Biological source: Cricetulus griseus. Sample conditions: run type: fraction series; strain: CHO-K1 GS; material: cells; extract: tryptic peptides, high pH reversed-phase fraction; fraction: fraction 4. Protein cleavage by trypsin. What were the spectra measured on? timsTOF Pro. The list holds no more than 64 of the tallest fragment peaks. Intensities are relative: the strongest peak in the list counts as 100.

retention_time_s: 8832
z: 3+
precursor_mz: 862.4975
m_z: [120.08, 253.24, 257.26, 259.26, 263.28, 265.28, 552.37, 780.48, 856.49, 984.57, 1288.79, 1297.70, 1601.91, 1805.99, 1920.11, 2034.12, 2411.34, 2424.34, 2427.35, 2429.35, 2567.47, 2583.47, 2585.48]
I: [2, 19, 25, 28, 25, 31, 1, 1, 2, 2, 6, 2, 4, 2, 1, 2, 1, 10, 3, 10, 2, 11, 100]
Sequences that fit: {"[TMTpro]-FGSLFK[TMTpro]PTDGFLDTK[TMTpro]": 0.90}
PTMs: a TMTpro tag on the N-terminus, a TMTpro tag on K6 and a TMTpro tag on K15
Molecular formula: C103[13C]21H192N20[15N]6O32
Theoretical neutral mass: 2584.4723 Da
Error: -0.6 ppm
Cleavages seen: 5 of 14
Order not fixed by the main ion series: F1-F5, P7-D9, G10-F11, L12-D13, T14-K15
Peaks accounted for: 120.08: imm F, 552.37: y(2), 780.48: y(4), 856.49: b(5), 984.57: y(6), 1288.79: b(6), 1297.70: y(9), 1601.91: b(9), 1805.99: b(11), 2034.12: b(13), 2585.48: prec